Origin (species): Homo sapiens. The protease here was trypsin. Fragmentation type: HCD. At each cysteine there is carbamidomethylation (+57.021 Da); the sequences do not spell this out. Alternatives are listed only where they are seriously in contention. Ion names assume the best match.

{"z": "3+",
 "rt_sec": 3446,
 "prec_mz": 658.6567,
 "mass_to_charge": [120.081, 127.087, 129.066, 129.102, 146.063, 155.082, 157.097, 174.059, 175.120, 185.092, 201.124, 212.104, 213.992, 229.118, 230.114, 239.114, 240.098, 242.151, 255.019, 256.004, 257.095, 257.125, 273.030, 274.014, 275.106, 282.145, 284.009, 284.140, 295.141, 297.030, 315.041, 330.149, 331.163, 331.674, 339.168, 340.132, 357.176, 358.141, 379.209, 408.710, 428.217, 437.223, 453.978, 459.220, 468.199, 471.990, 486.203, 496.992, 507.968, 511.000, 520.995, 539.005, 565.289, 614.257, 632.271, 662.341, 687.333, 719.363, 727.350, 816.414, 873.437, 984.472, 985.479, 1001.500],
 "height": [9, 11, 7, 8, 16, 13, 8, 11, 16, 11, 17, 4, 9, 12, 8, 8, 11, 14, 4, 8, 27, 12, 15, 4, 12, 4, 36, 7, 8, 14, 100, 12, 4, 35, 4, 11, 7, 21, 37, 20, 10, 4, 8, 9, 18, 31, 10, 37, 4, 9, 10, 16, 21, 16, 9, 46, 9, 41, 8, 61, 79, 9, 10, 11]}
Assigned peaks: [(175.12, "y1"), (379.21, "y3"), (565.29, "y4"), (662.34, "y5"), (331.67, "y5++"), (719.36, "y6"), (816.41, "y7"), (408.71, "y7++"), (873.44, "y8"), (437.22, "y8++"), (1001.50, "y9"), (174.06, "b1"), (275.11, "b2"), (632.27, "b5"), (984.47, "y9-NH3"), (257.10, "b2-H2O"), (358.14, "b3-H2O"), (486.20, "b4-H2O"), (614.26, "b5-H2O"), (727.35, "b6-H2O"), (146.06, "a1"), (127.09, "GP-CO internal"), (155.08, "GP internal"), (201.12, "ID-CO internal"), (212.10, "GPG internal"), (229.12, "ID internal"), (230.11, "TQ internal"), (242.15, "QI internal"), (257.13, "QQ internal"), (284.14, "PW internal"), (331.16, "TTQ internal"), (357.18, "QID internal"), (459.22, "TTQQ internal"), (120.08, "imm(F)"), (985.48, "y9-NH3 13C")]
Top candidate: [+42.0106]-MTTQQIDLQGPGPWGFR (high, 99%)
Calculated monoisotopic mass: 1972.9465 Da
Explained intensity: 60%
Protein match: PDZ and LIM domain protein 1 (PDLIM1, O00151)
Species: Homo sapiens